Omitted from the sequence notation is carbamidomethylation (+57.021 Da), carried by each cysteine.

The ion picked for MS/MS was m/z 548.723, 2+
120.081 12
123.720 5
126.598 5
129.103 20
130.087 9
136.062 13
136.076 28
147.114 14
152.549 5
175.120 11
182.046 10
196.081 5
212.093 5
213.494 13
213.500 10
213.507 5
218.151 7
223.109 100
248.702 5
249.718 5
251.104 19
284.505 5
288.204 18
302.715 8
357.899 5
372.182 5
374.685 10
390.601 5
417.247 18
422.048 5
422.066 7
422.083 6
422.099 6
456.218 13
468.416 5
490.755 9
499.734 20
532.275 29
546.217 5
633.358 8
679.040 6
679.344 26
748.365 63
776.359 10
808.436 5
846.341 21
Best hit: SYS(ph)FDEIR [99%]
PTMs: phosphorylation on S3; Elemental formula: C45H66N11O19P; Matched intensity: 62%; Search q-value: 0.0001; Protein match: Nicotinamide phosphoribosyltransferase (NAMPT, P43490); Protein positions: 470-477; Species: Homo sapiens; Precursor neutral mass: 1095.431 Da; Order not fixed by the main ion series: S1-Y2
Marked peaks:
175.120: y1
288.204: y2
417.247: y3
532.275: y4
679.344: y5
846.341: y6
251.104: b2
748.365: y6-H3PO4
374.685: y6-H3PO4^2
456.218: y7-H3PO4^2
223.109: a2
499.734: precursor-H3PO4^2
120.081: immonium F
136.076: immonium Y

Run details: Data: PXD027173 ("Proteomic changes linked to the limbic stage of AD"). The sample originates from Homo sapiens. Sample conditions: material: brain tissue, perirhinal cortex; clinical group: Alzheimer's disease (Braak stage III-IV); extract: Fe(III)-IMAC phosphopeptide enrichment. Digestion enzyme: trypsin. Instrument and fragmentation method: Q Exactive HF, HCD.